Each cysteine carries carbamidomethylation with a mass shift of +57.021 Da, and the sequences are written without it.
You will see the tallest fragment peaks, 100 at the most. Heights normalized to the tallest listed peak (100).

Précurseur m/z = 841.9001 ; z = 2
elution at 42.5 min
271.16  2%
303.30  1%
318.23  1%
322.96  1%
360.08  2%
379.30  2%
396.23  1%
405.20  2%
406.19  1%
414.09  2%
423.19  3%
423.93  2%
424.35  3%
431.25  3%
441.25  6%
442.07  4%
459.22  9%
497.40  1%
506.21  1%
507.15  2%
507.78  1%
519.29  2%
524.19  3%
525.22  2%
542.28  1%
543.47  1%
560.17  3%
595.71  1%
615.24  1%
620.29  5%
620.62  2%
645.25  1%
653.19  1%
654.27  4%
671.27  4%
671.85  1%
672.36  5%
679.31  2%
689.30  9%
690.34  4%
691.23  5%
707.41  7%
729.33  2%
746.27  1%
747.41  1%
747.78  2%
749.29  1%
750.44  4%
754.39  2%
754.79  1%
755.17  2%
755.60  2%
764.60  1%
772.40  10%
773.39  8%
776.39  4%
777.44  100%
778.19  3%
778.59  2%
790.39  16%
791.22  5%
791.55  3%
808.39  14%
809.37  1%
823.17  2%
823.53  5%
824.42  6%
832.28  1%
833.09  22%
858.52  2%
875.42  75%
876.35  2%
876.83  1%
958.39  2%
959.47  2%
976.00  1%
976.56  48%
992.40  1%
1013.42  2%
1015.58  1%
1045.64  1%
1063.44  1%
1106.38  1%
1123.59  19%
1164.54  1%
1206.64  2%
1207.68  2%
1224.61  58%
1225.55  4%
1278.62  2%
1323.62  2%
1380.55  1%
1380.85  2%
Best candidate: TSNGVTFTPSATNSNGK 99%
Modifications: none; Calculated monoisotopic mass: 1681.7907 Da; Matched intensity: 55%; Backbone bonds with an ion: 6 of 16; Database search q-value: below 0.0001; Species: Prymnesium parvum; Order not shown by the fragments: T1-S2, N3-V5, P9-A11, T12-K17
Peak labels: 875.42 y(9); 1224.61 y(12); 976.56 y(10); 833.09 precursor-H2O²⁺; 1123.59 y(11); 790.39 b(8)-H2O; 808.39 b(8); 689.30 b(7)-H2O; 459.22 b(5); 707.41 b(7); 441.25 b(5)-H2O; 791.22 b(8)-H2O iso1; 620.29 y(6); 1225.55 y(12) iso1; 560.17 b(6); 431.25 a(5); 747.78 y(15)²⁺; 1206.64 y(12)-H2O; 876.35 y(9) iso1; 1207.68 y(12)-H2O iso1; 809.37 b(8) iso1

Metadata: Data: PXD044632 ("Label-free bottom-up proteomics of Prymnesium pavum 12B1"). The material is from Prymnesium parvum. The peptides come from proteins digested with trypsin. Acquired on Orbitrap Fusion with CID. Fragment tolerance: 0.5 m/z.